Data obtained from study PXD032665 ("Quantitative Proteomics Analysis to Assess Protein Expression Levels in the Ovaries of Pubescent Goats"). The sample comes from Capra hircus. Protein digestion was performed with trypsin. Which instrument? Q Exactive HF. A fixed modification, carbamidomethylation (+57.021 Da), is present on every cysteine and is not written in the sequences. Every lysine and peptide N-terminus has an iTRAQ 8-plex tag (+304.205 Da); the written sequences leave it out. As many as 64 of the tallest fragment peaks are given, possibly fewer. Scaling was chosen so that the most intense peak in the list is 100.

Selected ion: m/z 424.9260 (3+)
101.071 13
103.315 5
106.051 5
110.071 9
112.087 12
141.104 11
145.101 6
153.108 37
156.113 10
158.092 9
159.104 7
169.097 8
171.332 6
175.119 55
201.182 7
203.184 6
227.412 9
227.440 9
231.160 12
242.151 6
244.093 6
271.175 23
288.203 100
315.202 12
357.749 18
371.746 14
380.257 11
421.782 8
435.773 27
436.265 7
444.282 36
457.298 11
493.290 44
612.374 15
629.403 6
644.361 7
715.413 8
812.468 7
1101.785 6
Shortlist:
1) RPALQDIR (almost certain)
Mods: only the fixed ones; Theoretical neutral mass: 1271.7617 Da; Bond coverage: 7 of 7; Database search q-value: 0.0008; Neutral mass: 1271.756 Da; Residues the ladder does not order: none
Fragment ions: 101.071 is immonium Q | 112.087 is immonium R-17 | 141.104 is internal PA-28 | 158.092 is y(1)-17 | 169.097 is internal PA | 175.119 is y(1) | 231.160 is b(1)(2+) | 242.151 is internal LQ | 244.093 is internal QD | 271.175 is y(2)-17 | 288.203 is y(2) | 315.202 is b(3)(2+) | 371.746 is b(4)(2+) | 435.773 is b(5)(2+) | 493.290 is b(6)(2+) | 612.374 is b(3)-17 | 629.403 is b(3) | 644.361 is y(5) | 715.413 is y(6) | 812.468 is y(7)